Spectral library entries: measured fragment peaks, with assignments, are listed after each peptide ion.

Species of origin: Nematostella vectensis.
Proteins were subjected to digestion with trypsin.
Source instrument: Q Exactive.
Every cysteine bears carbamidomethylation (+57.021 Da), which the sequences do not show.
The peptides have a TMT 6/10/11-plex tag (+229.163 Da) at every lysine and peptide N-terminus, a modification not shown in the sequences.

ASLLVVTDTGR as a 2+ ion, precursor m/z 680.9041
110.071 = 11
112.087 = 9 "immonium R-NH3"
136.075 = 10
158.092 = 13 "y(1)-NH3+"
175.118 = 31 "y(1)+"
176.159 = 7
188.159 = 6
201.123 = 4 "int. SL"
215.113 = 7 "y(2)-NH3+"
230.169 = 49 "whole tag"
232.139 = 6 "y(2)+"
248.180 = 4
273.211 = 13 "a(1)+"
289.161 = 5
301.206 = 18 "b(1)+"
316.161 = 7 "y(3)-NH3+"
333.187 = 100 "y(3)+"
360.243 = 5 "a(2)+"
376.274 = 9
388.238 = 18 "b(2)+"
448.213 = 5 "y(4)+"
473.327 = 8 "a(3)+"
501.322 = 26 "b(3)+"
586.411 = 4 "a(4)+"
614.405 = 45 "b(4)+"
648.328 = 7 "y(6)+"
658.888 = 11
671.896 = 9 "prec-H2O++"
713.473 = 44 "b(5)+"
747.397 = 10 "y(7)+"
812.541 = 17 "b(6)+"
860.481 = 11 "y(8)+"
913.588 = 4 "b(7)+"
973.564 = 5 "y(9)+"
1028.615 = 23 "b(8)+"
1060.596 = 17 "y(10)+"
1131.633 = 10
1185.650 = 7
1202.671 = 25
1203.668 = 59
Assignment confidence: firm, 99%

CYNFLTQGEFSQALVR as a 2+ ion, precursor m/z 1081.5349
110.070 = 10
120.080 = 10 "immonium F"
136.074 = 8 "immonium Y"
140.045 = 16
175.117 = 34 "y(1)+"
176.157 = 18
188.157 = 13
230.167 = 100 "whole tag"
315.256 = 11
343.250 = 22
362.202 = 19 "a(1)+"
376.271 = 47
390.196 = 33 "b(1)+"
442.317 = 11
489.354 = 25
525.262 = 8 "a(2)+"
553.257 = 9 "b(2)+"
557.343 = 25
588.421 = 16
667.299 = 29 "b(3)+"
686.386 = 8
786.370 = 13 "a(4)+"
814.365 = 29 "b(4)+"
814.441 = 12
820.457 = 11 "y(7)+"
885.476 = 17
927.448 = 24 "b(5)+"
998.563 = 9
1006.521 = 13 "y(9)+"
1028.494 = 14 "b(6)+"
1134.576 = 10 "y(10)+"
1156.553 = 8 "b(7)+"
1235.622 = 23 "y(11)+"
1297.679 = 11
1342.615 = 7 "b(9)+"
1348.705 = 15 "y(12)+"
1495.771 = 13 "y(13)+"
1609.816 = 11 "y(14)+"
1772.878 = 11 "y(15)+"
2003.908 = 12
Assignment confidence: good, 90%

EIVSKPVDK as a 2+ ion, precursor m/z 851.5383
110.072 = 6
138.054 = 11
140.047 = 36
158.135 = 18
164.046 = 6
168.065 = 11
176.159 = 20
188.159 = 7
230.169 = 100 "whole tag"
248.180 = 7
307.104 = 9
325.115 = 6
331.217 = 9 "a(1)+"
359.211 = 37 "b(1)+"
376.274 = 85 "y(1)+"
472.295 = 30 "b(2)+"
491.301 = 11 "y(2)+"
508.329 = 7 "b(5)++"
566.358 = 11 "y(6)++"
571.363 = 26 "b(3)+"
615.892 = 10 "y(7)++"
658.394 = 10 "b(4)+"
672.434 = 19 "y(8)++"
687.421 = 65 "y(4)+"
763.959 = 8
787.482 = 24
842.531 = 19 "prec-H2O++"
887.593 = 9
987.656 = 13 "a(5)+"
997.640 = 10 "b(5)-H2O+"
1015.651 = 37 "b(5)+"
1044.677 = 9 "y(5)+"
1131.710 = 22 "y(6)+"
1211.773 = 7 "b(7)+"
1230.778 = 17 "y(7)+"
1326.798 = 83 "b(8)+"
1343.862 = 9 "y(8)+"
1472.903 = 11
1526.919 = 10
1543.940 = 70
Assignment confidence: firm, 99%

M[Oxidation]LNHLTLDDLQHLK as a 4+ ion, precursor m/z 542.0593
101.071 = 9 "immonium Q"
110.071 = 100 "immonium H"
187.143 = 11 "int. LT-CO"
215.138 = 7 "int. LT"
223.154 = 4 "int. HL-CO"
230.169 = 12 "whole tag"
249.097 = 4
251.149 = 6 "int. HL"
294.164 = 5
295.167 = 16
344.144 = 6 "int. LDD"
348.195 = 4
376.274 = 41 "y(1)+"
445.192 = 5 "int. TLDD"
489.358 = 40 "y(2)+"
490.288 = 4 "b(2)+"
491.796 = 4 "y(6)++"
495.337 = 5
540.333 = 22 "b(3)-CH4SO+"
604.330 = 14 "b(3)+"
626.416 = 40 "y(3)+"
632.369 = 10
649.396 = 11
677.391 = 16 "b(4)-CH4SO+"
696.366 = 10
713.394 = 26 "a(4)+"
724.362 = 3 "b(4)-NH3+"
736.464 = 6 "y(4)-H2O+"
737.447 = 5 "y(4)-NH3+"
741.389 = 26 "b(4)+"
754.473 = 4 "y(4)+"
854.473 = 6 "b(5)+"
873.510 = 4
891.523 = 4 "b(6)-CH4SO+"
937.508 = 5 "b(6)-H2O+"
955.518 = 5 "b(6)+"
1097.614 = 5 "y(7)+"
1234.658 = 10 "b(9)-CH4SO+"
1298.656 = 14 "b(9)+"
1311.741 = 10 "y(9)+"
Assignment confidence: firm, 99%

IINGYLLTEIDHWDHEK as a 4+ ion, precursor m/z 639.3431
110.070 = 22 "immonium H"
136.074 = 100 "immonium Y"
197.126 = 6 "int. LT-H2O"
199.178 = 5
203.100 = 5 "int. TE-CO"
215.136 = 5 "int. LT"
230.167 = 18 "whole tag"
231.095 = 9 "int. TE"
253.090 = 9 "int. DH"
315.255 = 7 "a(1)+"
324.141 = 4 "int. HW"
326.167 = 4
343.249 = 18 "b(1)+"
366.172 = 4 "int. IDH"
376.271 = 21 "y(1)+"
439.167 = 6 "int. DHW"
456.332 = 13 "b(2)+"
505.312 = 17 "y(2)+"
568.266 = 4
570.374 = 18 "b(3)+"
596.260 = 5
627.394 = 77 "b(4)+"
642.368 = 35 "y(3)+"
744.451 = 7
757.394 = 25 "y(4)+"
762.461 = 24 "a(5)+"
790.455 = 63 "b(5)+"
903.538 = 27 "b(6)+"
943.471 = 25 "y(5)+"
1080.529 = 35 "y(6)+"
1177.543 = 4 "y(7)-H2O+"
1195.554 = 17 "y(7)+"
1308.635 = 14 "y(8)+"
1419.667 = 8 "y(9)-H2O+"
1437.676 = 10 "y(9)+"
1520.713 = 9 "y(10)-H2O+"
1538.723 = 31 "y(10)+"
1633.795 = 5 "y(11)-H2O+"
1651.805 = 16 "y(11)+"
1764.889 = 4 "y(12)+"
Assignment confidence: firm, 99%